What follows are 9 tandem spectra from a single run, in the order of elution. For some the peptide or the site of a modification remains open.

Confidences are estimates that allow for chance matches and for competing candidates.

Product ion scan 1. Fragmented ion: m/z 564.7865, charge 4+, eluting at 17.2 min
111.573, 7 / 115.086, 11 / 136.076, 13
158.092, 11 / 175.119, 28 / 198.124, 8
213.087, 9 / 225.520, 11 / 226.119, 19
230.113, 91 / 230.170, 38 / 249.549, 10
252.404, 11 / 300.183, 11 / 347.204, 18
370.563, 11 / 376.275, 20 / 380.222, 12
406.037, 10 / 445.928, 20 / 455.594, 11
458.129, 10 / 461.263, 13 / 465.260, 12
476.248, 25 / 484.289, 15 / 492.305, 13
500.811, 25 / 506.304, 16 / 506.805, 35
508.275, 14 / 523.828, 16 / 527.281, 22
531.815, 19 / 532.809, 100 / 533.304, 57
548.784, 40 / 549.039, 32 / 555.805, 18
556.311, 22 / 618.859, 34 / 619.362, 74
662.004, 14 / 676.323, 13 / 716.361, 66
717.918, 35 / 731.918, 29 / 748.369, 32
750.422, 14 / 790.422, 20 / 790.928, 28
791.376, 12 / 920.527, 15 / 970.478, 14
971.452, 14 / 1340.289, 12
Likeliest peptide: unassigned
Measured neutral mass: 2255.117 Da

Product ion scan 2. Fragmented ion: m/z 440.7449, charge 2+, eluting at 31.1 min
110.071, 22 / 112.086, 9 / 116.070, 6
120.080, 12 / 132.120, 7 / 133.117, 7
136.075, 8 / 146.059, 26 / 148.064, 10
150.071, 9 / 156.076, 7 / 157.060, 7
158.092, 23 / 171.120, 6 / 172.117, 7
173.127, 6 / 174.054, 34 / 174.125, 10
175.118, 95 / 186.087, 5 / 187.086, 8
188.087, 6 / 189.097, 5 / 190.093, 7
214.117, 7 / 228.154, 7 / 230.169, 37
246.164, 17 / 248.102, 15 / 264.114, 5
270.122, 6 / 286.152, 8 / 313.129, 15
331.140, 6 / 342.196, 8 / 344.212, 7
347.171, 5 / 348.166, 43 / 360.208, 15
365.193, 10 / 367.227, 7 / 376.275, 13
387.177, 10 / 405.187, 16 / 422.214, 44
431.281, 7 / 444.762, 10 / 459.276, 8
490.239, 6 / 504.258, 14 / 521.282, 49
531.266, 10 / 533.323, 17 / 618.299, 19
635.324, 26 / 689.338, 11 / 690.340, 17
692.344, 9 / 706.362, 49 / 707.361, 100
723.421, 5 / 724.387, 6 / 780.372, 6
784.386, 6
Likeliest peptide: not identified
Measured neutral mass: 879.475 Da

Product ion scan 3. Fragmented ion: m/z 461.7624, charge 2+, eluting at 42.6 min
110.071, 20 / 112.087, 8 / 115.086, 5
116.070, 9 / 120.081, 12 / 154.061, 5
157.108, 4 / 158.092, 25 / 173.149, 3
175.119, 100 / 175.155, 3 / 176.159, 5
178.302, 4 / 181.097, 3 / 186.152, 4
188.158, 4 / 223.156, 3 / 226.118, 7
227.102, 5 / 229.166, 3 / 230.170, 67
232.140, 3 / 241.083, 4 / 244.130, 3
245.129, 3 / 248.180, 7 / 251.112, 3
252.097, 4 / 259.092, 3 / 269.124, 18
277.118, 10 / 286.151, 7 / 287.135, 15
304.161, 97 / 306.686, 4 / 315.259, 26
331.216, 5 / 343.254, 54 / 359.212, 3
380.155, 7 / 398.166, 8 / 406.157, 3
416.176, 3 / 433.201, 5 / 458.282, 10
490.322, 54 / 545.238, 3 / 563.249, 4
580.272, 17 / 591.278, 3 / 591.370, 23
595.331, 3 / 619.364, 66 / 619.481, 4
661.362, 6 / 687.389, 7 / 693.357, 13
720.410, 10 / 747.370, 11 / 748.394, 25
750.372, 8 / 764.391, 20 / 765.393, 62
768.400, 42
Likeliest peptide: unassigned
Measured neutral mass: 921.510 Da

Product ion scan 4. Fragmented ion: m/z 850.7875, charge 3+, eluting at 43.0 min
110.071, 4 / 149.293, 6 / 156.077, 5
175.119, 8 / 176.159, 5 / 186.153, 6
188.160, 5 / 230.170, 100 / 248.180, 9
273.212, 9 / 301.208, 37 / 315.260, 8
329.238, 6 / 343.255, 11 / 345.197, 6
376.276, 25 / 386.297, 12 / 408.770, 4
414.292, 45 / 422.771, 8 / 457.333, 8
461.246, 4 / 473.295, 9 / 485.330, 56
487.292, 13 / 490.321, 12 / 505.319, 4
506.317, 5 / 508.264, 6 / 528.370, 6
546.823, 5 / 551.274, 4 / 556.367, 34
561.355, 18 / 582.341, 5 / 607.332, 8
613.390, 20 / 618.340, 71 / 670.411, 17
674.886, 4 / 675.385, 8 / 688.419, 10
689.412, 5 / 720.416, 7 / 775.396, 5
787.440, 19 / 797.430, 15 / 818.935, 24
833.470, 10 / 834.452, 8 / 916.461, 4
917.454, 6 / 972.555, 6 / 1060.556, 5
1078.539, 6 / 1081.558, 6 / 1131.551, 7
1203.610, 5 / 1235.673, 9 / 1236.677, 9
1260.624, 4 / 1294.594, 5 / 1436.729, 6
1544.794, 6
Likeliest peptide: none found
Measured neutral mass: 2549.341 Da

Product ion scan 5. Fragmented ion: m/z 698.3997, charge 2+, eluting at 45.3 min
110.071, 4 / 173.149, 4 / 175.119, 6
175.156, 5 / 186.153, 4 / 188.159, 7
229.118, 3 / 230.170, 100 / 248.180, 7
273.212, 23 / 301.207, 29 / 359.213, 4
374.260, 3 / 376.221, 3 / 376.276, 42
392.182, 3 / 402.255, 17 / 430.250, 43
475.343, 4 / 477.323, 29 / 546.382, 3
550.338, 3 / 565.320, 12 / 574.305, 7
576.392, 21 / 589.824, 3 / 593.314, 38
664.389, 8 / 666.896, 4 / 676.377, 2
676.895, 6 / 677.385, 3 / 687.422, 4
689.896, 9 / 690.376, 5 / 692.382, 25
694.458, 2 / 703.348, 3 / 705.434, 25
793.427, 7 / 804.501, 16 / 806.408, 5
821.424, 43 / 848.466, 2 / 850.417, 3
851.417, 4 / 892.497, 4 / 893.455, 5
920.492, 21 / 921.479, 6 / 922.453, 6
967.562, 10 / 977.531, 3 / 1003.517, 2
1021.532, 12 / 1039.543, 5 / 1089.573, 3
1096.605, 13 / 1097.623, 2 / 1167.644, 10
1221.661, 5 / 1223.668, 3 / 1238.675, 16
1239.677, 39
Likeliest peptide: [TMT6plex]-ATGDEFAVK[TMT6plex]
Estimated probability: 80%
Measured neutral mass: 1394.785 Da
Peak labels: tag ion = 230.170 | a(1)+ = 273.212 | b(1)+ = 301.207 | a(2)+ = 374.260 | y(1)+ = 376.276 | b(2)+ = 402.255 | y(2)+ = 475.343 | y(3)+ = 546.382 | b(4)+ = 574.305 | b(5)+ = 703.348 | b(6)+ = 850.417 | y(6)-NH3+ = 920.492

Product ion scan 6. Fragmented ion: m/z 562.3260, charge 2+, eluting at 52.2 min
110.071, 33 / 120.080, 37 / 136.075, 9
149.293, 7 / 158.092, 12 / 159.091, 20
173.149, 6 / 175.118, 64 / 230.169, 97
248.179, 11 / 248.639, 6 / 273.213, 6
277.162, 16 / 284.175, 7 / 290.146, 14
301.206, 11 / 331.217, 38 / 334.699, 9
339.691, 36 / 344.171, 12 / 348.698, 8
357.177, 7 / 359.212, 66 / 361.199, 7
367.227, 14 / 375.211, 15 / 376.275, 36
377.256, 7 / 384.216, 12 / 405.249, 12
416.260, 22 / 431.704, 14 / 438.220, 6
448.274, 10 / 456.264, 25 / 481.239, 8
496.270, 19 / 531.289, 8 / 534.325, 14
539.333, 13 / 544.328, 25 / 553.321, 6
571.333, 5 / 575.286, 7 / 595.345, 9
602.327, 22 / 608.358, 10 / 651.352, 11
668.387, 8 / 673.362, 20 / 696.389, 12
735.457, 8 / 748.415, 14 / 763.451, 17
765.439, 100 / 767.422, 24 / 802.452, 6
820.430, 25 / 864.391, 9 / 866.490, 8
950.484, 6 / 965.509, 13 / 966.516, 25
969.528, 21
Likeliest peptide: [TMT6plex]-EPPPIWR
Estimated probability: 45%
Measured neutral mass: 1122.637 Da
Peak labels: y(1)-NH3+ = 158.092 | immonium W = 159.091 | y(1)+ = 175.118 | tag ion = 230.169 | a(1)+ = 331.217 | y(5)++ = 334.699 | y(2)-NH3+ = 344.171 | b(1)+ = 359.212 | y(2)+ = 361.199 | int PPPI = 405.249 | b(2)+ = 456.264 | b(3)+ = 553.321 | y(4)+ = 571.333 | y(5)-NH3+ = 651.352 | y(5)+ = 668.387 | a(5)+ = 735.457 | y(6)-NH3+ = 748.415 | b(5)+ = 763.451 | y(6)+ = 765.439

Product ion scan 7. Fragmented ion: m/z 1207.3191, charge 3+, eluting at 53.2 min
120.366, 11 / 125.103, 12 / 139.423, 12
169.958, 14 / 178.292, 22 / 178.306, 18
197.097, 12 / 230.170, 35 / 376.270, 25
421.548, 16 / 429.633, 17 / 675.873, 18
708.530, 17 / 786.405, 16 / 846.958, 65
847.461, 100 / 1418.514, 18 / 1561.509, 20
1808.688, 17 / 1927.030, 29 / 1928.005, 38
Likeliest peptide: unknown
Measured neutral mass: 3618.935 Da

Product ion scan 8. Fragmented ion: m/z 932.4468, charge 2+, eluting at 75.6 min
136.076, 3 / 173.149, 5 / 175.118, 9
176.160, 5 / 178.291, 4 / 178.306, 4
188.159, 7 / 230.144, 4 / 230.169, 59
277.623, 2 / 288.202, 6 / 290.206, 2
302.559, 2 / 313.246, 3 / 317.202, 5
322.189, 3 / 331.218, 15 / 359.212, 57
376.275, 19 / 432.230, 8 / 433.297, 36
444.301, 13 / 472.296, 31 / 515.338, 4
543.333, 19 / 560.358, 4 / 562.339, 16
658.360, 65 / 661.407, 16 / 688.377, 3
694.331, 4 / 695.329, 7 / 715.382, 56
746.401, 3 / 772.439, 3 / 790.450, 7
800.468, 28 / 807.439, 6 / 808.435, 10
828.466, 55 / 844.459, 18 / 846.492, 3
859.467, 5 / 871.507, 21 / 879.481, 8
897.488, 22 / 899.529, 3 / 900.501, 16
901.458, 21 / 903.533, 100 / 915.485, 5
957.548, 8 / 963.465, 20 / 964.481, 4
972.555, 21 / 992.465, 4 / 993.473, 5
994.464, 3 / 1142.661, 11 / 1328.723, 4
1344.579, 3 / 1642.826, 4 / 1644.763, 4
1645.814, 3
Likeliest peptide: no peptide assigned
Measured neutral mass: 1862.879 Da

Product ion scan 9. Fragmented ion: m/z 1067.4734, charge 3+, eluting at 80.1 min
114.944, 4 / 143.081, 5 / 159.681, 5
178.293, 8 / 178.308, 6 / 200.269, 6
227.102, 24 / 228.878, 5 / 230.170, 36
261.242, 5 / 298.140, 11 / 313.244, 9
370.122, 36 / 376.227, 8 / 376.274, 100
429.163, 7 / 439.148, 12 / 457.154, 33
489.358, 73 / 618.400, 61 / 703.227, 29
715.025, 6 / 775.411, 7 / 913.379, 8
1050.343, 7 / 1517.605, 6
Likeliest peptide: none found
Measured neutral mass: 3199.398 Da

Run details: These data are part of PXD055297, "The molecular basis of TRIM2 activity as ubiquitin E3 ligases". Species in the dataset: Homo sapiens and Mus musculus. Conditions of this sample: method: TMT isobaric labelling, high pH reversed-phase fractionation, nanoLC-MS/MS DDA; fraction: fraction 10. Cleavage enzyme: trypsin. The peptide ions were fragmented by HCD.